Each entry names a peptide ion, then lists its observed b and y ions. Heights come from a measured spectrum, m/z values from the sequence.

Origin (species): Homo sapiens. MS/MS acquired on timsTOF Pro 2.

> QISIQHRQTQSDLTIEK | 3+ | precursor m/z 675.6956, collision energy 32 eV
242.150 70 b2
329.182 70 b3
490.287 39 y4
654.344 45 b11++
659.852 100 y11++
711.858 57 b12++
728.381 49 y12++
768.400 42 b13++
792.410 88 y13++
848.952 65 y14++
875.466 38 b15++
892.469 67 y15++
933.489 12 y8
939.987 90 b16++

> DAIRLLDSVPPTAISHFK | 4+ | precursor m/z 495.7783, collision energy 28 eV
450.751 77 y8++
456.257 47 b4
499.277 100 y9++
518.272 30 y4
569.341 43 b5
589.332 40 b11++
631.356 25 y5
682.425 38 b6
702.393 41 y6
706.383 31 y13++
797.452 42 b7
803.441 48 y7
884.484 71 b8
900.494 38 y8
983.552 38 b9
997.547 36 y9

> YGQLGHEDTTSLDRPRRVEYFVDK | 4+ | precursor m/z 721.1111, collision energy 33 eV
349.151 37 b3
462.235 59 b4
519.256 55 b5
671.340 100 y5
1106.049 84 b19++

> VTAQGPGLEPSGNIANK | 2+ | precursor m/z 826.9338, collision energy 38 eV
201.123 17 b2
332.193 17 y3
400.219 52 b4
445.277 19 y4
457.241 35 b5
554.293 33 b6
559.320 34 y5
611.315 25 b7
616.341 34 y6
703.373 19 y7
724.399 38 b8
800.426 100 y8
853.441 90 b9
929.469 94 y9
1037.526 17 b11
1042.553 11 y10
1094.548 4 b12
1099.574 14 y11
1196.627 50 y12
1208.591 20 b13
1253.648 31 y13
1321.675 16 b14
1381.707 26 y14
1392.712 18 b15
1452.744 18 y15
1506.755 3 b16

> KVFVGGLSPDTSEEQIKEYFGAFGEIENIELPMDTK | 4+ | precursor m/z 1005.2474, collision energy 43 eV
363.187 89 y3
375.239 41 b3
474.307 54 b4
494.228 31 y4
531.329 17 b5
588.350 38 b6
591.281 100 y5
651.834 67 y11++
701.434 36 b7
704.365 57 y6
723.859 68 b14++
787.888 54 b15++
788.466 43 b8
833.407 52 y7
844.430 63 b16++
946.491 31 y8
972.999 63 b18++
1054.531 67 b19++
1060.534 28 y9
1101.594 30 b11
1128.065 68 b20++
1156.576 26 b21++
1188.626 29 b12
1189.577 42 y10
1192.094 36 b22++
1265.629 36 b23++
1294.139 32 b24++
1302.661 11 y11
1358.661 26 b25++
1415.203 59 b26++
1415.678 55 y24++
1459.194 45 y25++
1479.724 41 b27++
1536.745 36 b28++

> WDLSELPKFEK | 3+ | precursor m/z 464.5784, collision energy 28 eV
324.689 45 y5++
415.198 32 b3
423.224 39 y3
489.269 42 y8++
502.230 21 b4
545.811 25 y9++
551.319 29 y4
603.324 30 y10++
623.311 21 b10++
648.372 100 y5
744.356 29 b6
761.456 43 y6
890.498 21 y7
977.530 25 y8
1090.614 17 y9

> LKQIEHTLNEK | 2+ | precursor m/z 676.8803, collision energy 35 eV
276.155 64 y2
370.245 91 b3
483.329 56 b4
503.282 83 y4
604.330 100 y5
741.389 32 y6
749.430 75 b6
870.432 36 y7
963.562 16 b8
983.516 43 y8
1077.605 79 b9
1111.574 52 y9

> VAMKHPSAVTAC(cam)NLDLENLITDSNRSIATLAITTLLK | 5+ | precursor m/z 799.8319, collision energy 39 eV
461.252 59 b9++
474.329 44 y4
511.776 58 b10++
547.295 56 b11++
575.376 35 y5
627.310 49 b12++
664.360 6 b6
684.332 15 b13++
688.460 34 y6
740.874 60 b14++
751.392 38 b7
757.967 33 y14++
759.497 30 y7
798.387 49 b15++
801.483 67 y15++
822.429 30 b8
854.929 39 b16++
858.996 65 y16++
872.582 53 y8
909.520 100 y17++
919.450 42 b17++
921.497 40 b9
966.062 58 y18++
973.629 47 y9
976.472 45 b18++
1022.545 27 b10
1022.604 41 y19++
1033.014 49 b19++
1044.666 23 y10
1079.626 40 y20++
1144.147 62 y21++
1200.689 35 y22++
1253.613 35 b12
1258.203 35 y23++

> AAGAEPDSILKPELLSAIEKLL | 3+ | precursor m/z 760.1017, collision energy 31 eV
373.281 20 y3
400.183 31 b5
613.374 35 y11++
615.408 37 y5
677.421 21 y12++
686.445 36 y6
753.414 39 b15++
773.477 38 y7
832.449 36 b17++
834.021 51 y15++
886.561 40 y8
925.463 14 b10
940.061 100 y17++
1004.582 29 y18++
1017.560 13 b20++
1040.101 27 y19++
1053.557 13 b11
1068.612 37 y20++
1104.130 33 y21++
1667.035 8 y15